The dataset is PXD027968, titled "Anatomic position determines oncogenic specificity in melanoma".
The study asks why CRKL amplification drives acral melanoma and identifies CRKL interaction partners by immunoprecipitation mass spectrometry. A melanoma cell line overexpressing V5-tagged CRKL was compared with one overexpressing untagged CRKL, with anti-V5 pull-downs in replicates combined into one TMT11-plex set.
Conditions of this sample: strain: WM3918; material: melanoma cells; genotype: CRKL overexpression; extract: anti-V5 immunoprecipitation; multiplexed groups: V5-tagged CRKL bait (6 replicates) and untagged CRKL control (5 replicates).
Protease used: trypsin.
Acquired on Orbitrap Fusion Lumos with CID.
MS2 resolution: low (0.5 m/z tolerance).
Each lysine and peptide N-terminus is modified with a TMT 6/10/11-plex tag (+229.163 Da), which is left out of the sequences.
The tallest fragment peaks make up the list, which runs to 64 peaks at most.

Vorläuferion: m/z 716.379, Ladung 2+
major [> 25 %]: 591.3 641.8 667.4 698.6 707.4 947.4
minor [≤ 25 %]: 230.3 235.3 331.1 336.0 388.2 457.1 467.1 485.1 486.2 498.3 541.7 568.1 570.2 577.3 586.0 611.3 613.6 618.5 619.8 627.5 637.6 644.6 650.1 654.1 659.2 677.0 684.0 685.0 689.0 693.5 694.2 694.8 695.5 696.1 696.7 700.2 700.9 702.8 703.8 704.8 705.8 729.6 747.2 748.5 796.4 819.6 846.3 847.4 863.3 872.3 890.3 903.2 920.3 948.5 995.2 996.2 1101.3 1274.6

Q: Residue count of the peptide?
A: 11 residues long.

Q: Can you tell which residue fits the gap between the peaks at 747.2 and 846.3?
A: The spacing of 99.1 matches valine (V), whose residue mass is 99.1.

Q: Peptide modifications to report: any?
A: The answer is no.

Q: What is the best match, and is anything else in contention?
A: TPGYVVTPHTM, near certain, 98%

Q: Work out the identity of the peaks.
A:
331.1	b1
388.2	y3
457.1	a3
467.1	b3-H2O or y4-H2O
485.1	y4 or b3
568.1	y5-H2O
586.0	y5
591.3	b9^2
641.8	b10^2
685.0	y6
707.4	precursor-H2O^2
747.2	b5
846.3	b6
847.4	b6+i
947.4	y8 or b7
1101.3	y10

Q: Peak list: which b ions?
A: b1, b5, b6, b9 and b10.

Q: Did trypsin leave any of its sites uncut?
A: No missed sites.

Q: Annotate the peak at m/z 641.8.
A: m/z 641.8, ion b10^2, the first 10 residues (TPGYVVTPHT), charge 2+.

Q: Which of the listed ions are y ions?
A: y3, y5, y6 and y10.